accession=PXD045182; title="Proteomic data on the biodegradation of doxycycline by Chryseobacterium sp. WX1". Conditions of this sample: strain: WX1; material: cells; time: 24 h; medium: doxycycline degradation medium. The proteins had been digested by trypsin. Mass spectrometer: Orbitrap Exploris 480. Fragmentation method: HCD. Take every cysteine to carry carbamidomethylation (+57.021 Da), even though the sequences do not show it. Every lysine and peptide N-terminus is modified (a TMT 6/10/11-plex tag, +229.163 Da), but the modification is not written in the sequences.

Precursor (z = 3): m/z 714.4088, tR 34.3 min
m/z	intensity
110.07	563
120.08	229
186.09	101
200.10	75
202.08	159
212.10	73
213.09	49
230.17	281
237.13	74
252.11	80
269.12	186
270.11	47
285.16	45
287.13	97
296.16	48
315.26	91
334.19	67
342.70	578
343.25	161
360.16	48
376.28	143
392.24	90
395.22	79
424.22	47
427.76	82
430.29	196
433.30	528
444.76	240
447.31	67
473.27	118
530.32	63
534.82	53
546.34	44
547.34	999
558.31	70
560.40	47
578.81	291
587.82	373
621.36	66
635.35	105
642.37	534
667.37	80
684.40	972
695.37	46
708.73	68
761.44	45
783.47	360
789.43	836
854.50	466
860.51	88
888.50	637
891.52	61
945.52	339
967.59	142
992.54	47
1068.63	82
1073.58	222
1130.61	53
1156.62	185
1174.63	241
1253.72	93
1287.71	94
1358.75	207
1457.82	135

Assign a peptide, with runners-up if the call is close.
ISPDFVGQTIAVHNGK
Reliability: very high

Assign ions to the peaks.
- 547.34: y(3)
- 684.40: y(4)
- 789.43: b(5)
- 888.50: b(6)
- 342.70: y(4)++
- 110.07: Imm-H
- 642.37: b(4)
- 433.30: y(2)
- 854.50: y(6)
- 783.47: y(5)
- 945.52: b(7)
- 230.17: tag ion
- 1174.63: b(9)
- 120.08: Imm-F
- 1073.58: b(8)
- 1358.75: b(11)
- 430.29: b(2)
- 269.12: int(GQT-H2O)
- 1156.62: b(9)-H2O
- 343.25: b(1)
- 376.28: y(1)
- 967.59: y(7)
- 1457.82: b(12)
- 186.09: int(GQ)
- 287.13: int(GQT)
- 1287.71: b(10)
- 1253.72: y(10)
- 315.26: a(1)
- 392.24: y(5)++
- 860.51: a(6)
- 1068.63: y(8)
- 427.76: y(6)++
- 667.37: y(4)-NH3
- 252.11: int(HN)
- 237.13: int(VH)
- 708.73: p-NH3+++
- 334.19: y(4)-NH3++
- 530.32: y(3)-NH3
- 534.82: y(8)++
- 213.09: int(PD)
- 360.16: int(PDF)
- 285.16: int(VGQ)
- 761.44: a(5)

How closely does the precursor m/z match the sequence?
m/z calculated: 714.4088. Resulting error: 0.0 ppm.

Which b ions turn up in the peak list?
b1, b2, b4, b5, b6, b7, b8, b9, b10, b11 and b12.

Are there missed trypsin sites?
No missed sites.

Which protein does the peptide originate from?
Small ribosomal subunit protein uS19 (rpsS, A0A0N0IVC5, Chryseobacterium indologenes), residues 40 to 55.